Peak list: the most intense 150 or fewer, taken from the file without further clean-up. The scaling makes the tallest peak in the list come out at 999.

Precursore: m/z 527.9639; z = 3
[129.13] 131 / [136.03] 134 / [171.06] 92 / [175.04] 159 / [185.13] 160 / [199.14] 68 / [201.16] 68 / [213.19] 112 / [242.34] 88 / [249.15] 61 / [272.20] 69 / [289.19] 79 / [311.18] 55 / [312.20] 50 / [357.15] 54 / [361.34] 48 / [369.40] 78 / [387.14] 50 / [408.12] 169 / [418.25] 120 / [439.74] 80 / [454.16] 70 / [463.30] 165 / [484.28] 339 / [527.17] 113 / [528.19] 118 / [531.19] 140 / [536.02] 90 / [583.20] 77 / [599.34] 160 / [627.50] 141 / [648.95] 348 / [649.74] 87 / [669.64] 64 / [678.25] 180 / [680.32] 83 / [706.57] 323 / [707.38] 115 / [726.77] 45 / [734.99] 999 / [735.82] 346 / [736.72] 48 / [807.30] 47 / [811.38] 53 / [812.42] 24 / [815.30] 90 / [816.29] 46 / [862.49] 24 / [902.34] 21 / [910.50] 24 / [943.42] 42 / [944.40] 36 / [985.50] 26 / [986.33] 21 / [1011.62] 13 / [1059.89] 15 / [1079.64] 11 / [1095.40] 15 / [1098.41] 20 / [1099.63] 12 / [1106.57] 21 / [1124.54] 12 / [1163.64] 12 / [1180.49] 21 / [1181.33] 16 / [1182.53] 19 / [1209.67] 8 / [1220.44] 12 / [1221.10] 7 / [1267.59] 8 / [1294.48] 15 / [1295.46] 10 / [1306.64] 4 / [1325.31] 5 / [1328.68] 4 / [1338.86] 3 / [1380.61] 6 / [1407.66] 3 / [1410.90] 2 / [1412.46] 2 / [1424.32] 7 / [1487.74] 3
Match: IGDVTERMPVPVIR
Certainty: 99%
Not ruled out: n/a
Mods: none
Chemical formula: C69H120N20O20S
Theoretical neutral mass: 1580.8708 Da
Precursor mass error: -0.6 ppm
Explained intensity: 42%
Protein's organism: Xenopus laevis
Measured neutral mass: 1580.870 Da
Order not shown by the fragments: T5-R7, V12-I13
Peak annotations: 734.99 [y13^2]; 648.95 [y11^2]; 484.28 [y4]; 706.57 [y12^2]; 599.34 [y10^2]; 175.04 [y1]; 171.06 [b2]; 680.32 [y6]; 583.20 [y5]; 357.15 [a4]; 811.38 [y7]; 387.14 [y3]; 812.42 [y7+i]; 902.34 [b8]; 1098.41 [b10]

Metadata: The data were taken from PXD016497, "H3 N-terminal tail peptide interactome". Organism(s): Xenopus laevis. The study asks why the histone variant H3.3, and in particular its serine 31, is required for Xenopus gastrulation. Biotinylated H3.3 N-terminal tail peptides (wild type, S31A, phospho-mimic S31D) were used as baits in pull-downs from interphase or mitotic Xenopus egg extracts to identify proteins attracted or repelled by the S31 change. Protease: trypsin. Fragmentation was carried out by HCD, with Orbitrap Fusion as the instrument. Expect fragment mass errors of up to 0.5 m/z.